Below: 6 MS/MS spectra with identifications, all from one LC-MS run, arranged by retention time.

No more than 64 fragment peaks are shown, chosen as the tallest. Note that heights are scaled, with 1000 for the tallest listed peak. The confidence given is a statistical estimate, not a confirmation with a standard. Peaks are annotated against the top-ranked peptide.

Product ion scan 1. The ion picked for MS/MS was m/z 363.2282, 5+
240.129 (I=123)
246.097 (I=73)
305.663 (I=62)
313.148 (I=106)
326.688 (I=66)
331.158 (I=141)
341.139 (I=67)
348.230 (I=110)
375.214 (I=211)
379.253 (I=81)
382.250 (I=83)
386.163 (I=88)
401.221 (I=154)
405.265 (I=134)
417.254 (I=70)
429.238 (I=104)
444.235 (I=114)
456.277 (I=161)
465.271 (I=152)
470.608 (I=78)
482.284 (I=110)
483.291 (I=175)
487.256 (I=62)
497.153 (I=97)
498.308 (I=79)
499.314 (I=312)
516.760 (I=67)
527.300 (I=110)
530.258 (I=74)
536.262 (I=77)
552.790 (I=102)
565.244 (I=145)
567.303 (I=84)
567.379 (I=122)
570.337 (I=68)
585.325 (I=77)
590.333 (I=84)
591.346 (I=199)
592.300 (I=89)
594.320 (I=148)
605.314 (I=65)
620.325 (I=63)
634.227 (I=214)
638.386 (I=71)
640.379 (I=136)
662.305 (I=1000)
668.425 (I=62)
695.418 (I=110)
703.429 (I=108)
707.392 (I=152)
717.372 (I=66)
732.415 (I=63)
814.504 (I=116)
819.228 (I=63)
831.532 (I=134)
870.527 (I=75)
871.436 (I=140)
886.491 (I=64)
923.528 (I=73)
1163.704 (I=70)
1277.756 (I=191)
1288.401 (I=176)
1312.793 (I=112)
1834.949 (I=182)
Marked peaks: b2-18 240.129, y3 375.214, b4-18 465.271, b8-18^2 482.284, b4 483.291, y5 590.333, y6 703.429, y7-17 814.504, y7 831.532, y11-17 1312.793
Putative peptide: KEPKKEIKKISKDIK
Probability correct: 90%
Error: -10.9 ppm
Measured neutral mass: 1811.105 Da

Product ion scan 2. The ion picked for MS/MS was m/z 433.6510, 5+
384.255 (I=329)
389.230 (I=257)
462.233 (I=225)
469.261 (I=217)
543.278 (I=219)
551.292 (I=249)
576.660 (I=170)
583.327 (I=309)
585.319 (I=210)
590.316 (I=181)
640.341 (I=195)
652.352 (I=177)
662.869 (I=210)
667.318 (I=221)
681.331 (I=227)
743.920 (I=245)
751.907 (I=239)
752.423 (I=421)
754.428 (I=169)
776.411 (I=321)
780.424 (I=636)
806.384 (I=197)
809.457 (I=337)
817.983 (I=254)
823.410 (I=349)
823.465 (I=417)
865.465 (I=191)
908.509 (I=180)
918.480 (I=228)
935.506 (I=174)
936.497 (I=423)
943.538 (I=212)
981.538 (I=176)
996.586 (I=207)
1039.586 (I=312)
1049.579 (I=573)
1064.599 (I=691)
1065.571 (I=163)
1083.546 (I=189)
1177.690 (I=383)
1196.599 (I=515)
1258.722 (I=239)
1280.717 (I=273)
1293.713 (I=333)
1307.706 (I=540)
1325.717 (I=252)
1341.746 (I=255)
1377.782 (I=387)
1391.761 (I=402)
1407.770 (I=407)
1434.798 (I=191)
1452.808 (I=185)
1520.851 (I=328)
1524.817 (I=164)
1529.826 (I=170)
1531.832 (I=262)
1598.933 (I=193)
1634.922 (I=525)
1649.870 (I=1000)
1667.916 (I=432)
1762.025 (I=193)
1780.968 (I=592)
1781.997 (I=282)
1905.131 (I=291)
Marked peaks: b4 384.255, y3 389.230, y10-17^2 590.316, y11^2 662.869, b8-17 823.465, b17-18^2 943.538, y9-18 1065.571, y9 1083.546, y10 1196.599, y11-17 1307.706, y12-18 1434.798, y12 1452.808, y14-18 1649.870, y14 1667.916, y15 1780.968, y15 M+1 1781.997
Putative peptide: AAKIINTKKLSARDHQKLE
Probability correct: 90%
Error: -13.9 ppm
Measured neutral mass: 2163.219 Da

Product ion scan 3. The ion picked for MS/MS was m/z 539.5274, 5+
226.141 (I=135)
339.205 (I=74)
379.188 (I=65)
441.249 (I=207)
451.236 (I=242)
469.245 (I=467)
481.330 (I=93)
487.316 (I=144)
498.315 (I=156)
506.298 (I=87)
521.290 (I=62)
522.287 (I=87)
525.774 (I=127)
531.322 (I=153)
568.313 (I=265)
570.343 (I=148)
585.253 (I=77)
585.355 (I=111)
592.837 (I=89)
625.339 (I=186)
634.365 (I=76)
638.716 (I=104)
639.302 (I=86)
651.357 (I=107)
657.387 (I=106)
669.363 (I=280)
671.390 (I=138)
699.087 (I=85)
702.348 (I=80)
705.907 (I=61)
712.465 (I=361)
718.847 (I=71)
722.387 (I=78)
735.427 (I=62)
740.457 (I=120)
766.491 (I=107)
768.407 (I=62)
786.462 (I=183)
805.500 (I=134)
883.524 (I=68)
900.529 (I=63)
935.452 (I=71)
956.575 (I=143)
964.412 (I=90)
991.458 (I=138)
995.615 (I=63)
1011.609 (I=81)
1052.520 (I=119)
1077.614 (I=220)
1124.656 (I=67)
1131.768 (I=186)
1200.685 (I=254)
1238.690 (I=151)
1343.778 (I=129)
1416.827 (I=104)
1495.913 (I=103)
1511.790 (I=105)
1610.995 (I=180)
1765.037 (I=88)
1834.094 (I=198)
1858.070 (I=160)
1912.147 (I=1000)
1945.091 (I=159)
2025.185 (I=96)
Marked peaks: a4 441.249, b4-18 451.236, b4 469.245, y4 487.316, y9^2 506.298, b5 568.313, y10^2 570.343, b6-18 651.357, b6 669.363, y6 712.465, y13-17^2 740.457, y7-17 766.491, y14^2 805.500, y17^2 956.575, y9 1011.609, b16-17 1765.037, y17 1912.147, y18 2025.185
Putative peptide: RQPSVTISSKIQKTKVEAPKLKVQ
Probability correct: 90%
Error: +1.6 ppm
Measured neutral mass: 2692.601 Da

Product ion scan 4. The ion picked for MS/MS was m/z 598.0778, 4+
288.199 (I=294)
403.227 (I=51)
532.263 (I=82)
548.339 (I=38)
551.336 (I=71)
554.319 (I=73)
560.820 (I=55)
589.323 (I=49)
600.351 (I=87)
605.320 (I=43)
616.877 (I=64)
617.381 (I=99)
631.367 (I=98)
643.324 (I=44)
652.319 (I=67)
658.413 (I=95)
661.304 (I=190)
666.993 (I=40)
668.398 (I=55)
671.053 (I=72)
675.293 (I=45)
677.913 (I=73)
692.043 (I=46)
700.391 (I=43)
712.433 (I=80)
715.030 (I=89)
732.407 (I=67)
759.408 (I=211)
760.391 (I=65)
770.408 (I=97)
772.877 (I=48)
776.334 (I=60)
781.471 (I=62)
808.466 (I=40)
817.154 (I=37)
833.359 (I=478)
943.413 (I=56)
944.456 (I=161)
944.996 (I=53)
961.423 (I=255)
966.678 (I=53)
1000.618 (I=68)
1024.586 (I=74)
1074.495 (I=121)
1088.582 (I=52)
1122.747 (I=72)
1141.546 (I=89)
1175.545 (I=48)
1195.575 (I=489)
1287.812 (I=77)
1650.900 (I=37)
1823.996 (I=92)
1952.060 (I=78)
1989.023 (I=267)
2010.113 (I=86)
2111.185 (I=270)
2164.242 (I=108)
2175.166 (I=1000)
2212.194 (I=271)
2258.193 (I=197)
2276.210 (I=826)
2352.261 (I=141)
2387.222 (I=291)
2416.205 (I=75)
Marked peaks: y2 288.199, y3 403.227, y4 532.263, y11^2 652.319, b11^2 658.413, y5 661.304, y17^3 692.043, y19^3 759.408, y6 776.334, y7 833.359, y8-18 943.413, y8 961.423, y9 1074.495, y10 1175.545, y17-64 2010.113, y18-64 2111.185, y18 2175.166, y19-64 2212.194, y19-18 2258.193, y19 2276.210
Putative peptide: LTTM(ox)LLRIKKTIQGDEEDLR
Probability correct: 99%
Error: -9.4 ppm
Measured neutral mass: 2388.282 Da

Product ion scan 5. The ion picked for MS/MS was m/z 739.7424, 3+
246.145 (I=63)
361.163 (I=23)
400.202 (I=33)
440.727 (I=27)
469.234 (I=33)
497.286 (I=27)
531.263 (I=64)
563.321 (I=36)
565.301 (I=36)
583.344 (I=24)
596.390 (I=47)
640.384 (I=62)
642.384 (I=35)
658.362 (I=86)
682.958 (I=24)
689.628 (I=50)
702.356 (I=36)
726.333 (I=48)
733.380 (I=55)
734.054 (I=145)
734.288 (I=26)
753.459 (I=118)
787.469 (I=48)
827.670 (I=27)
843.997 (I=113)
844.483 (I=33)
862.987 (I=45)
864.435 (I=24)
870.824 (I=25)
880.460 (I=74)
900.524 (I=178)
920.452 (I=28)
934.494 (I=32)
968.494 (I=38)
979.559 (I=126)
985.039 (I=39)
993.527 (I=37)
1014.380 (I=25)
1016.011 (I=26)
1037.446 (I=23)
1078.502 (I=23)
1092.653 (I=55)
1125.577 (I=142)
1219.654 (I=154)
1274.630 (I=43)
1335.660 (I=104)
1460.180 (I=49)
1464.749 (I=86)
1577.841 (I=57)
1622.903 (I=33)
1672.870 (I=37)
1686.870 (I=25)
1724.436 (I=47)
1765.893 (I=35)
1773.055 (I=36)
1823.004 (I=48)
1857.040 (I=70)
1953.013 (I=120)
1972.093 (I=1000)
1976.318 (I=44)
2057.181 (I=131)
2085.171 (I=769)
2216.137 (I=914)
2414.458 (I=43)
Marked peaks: y2 246.145, y3 361.163, y5 531.263, y10^2 563.321, b6 640.384, prec-17^3 734.054, b7 753.459, b15^2 843.997, b16^2 900.524, b9 979.559, b10 1092.653, y10 1125.577, y13 1464.749, y14 1577.841, b17 1857.040, b18 1972.093, a19 2057.181, b19 2085.171
Putative peptide: AVKNINLPEIPRNINIGDLN
Probability correct: 90%
Error: -10.1 ppm
Measured neutral mass: 2216.205 Da

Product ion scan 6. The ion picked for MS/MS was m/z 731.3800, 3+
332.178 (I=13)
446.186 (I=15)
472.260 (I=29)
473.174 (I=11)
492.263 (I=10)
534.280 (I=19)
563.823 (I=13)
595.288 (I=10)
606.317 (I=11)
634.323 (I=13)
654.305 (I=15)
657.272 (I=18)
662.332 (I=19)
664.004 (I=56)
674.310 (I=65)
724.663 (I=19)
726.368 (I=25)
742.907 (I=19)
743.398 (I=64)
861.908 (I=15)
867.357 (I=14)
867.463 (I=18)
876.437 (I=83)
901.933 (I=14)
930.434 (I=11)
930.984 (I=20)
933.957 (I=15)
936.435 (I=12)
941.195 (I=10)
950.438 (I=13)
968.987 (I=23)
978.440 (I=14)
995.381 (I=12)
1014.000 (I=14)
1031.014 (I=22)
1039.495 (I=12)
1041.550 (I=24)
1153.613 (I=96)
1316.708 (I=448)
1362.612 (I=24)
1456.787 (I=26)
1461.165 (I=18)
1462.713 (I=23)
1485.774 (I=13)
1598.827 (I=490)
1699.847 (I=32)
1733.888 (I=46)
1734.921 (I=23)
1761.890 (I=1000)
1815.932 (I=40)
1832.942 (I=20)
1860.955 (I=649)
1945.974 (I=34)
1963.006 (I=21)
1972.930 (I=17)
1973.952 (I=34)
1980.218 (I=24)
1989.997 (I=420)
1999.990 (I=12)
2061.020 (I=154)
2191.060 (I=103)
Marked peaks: y3 332.178, b9^2 492.263, internal-PANYVE 674.310, b14^2 742.907, y8 876.437, b17^2 930.984, b19^2 1031.014, y9 1039.495, b11 1153.613, b12 1316.708, b15 1598.827, a16 1733.888, b16 1761.890, a17 1832.942, b17 1860.955, b18-17 1972.930, b18-17 M+1 1973.952, b18 1989.997, b19 2061.020
Putative peptide: RGRLDSGQLGLYPANYVEAI
Probability correct: 90%
Error: -9.3 ppm
Measured neutral mass: 2191.118 Da

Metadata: The biological source of the sample is Rattus norvegicus. Experimental condition: material: striatal slice releasate; extract: C18 microbead capture. There was no protease digestion in this experiment. What were the spectra measured on? timsTOF Pro 2.